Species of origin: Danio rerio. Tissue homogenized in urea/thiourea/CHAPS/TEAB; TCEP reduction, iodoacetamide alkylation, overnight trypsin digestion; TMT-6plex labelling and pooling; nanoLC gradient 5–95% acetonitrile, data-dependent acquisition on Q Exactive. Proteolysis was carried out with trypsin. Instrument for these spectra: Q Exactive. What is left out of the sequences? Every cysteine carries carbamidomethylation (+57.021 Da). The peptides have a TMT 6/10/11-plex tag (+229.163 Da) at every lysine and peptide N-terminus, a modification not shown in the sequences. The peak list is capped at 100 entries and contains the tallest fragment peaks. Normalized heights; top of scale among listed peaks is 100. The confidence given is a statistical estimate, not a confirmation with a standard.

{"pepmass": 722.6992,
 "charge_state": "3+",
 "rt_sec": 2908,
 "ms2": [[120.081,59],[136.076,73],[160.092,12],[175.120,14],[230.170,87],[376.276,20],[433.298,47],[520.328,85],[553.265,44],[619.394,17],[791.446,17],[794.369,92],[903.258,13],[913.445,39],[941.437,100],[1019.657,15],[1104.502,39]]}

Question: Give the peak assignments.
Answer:
- 376.276: y1
- 433.298: y2
- 520.328: y3
- 619.394: y4
- 791.446: y6
- 553.265: b2
- 794.369: b5
- 941.437: b6
- 1104.502: b7
- 913.445: a6
- 120.081: immonium F
- 136.076: immonium Y
- 230.170: cleaved tag

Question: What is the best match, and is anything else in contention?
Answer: YCPSGFYIASGDVSGK
Reliability: 99%
Next best: nothing close

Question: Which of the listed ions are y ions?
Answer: y1, y2, y3, y4 and y6.

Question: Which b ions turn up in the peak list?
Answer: b2, b5, b6 and b7.

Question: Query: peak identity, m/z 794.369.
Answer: The peak at m/z 794.369 is the ion b5, which here means the first 5 residues (YCPSG), charge 1+.